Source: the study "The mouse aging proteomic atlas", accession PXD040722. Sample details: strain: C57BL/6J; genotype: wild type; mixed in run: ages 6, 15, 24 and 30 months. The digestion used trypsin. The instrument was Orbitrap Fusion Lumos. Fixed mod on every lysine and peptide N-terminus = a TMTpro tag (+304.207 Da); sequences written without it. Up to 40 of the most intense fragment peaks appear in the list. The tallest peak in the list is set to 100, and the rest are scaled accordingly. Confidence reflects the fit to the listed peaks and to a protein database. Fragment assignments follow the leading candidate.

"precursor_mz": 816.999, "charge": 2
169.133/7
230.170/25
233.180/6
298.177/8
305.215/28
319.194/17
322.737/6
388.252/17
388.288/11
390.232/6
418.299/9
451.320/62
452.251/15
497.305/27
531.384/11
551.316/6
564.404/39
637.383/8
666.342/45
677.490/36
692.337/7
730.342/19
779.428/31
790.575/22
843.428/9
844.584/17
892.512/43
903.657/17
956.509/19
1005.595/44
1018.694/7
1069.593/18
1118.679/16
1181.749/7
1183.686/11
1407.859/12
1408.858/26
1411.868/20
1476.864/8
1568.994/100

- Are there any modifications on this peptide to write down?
  Modified: yes (oxidation on M1).

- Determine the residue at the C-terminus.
  It is lysine (K).

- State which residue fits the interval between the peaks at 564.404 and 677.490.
  Spacing 113.086 -> leucine or isoleucine (L/I), residue mass 113.084.

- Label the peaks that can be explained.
  451.32 is y1 | 564.40 is y2 | 677.49 is y3 | 790.58 is y4 | 903.66 is y5 | 1018.69 is y6 | 1181.75 is y7 | 452.25 is b1 | 730.34 is b3 | 843.43 is b4 | 956.51 is b5 | 1069.59 is b6 | 551.32 is b2-CH4SO | 666.34 is b3-CH4SO | 779.43 is b4-CH4SO | 892.51 is b5-CH4SO | 1005.60 is b6-CH4SO | 1118.68 is b7-CH4SO | 305.22 is tag ion

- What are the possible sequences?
  M[+15.9949]YDLLLLK
Match confidence: near certain, 99%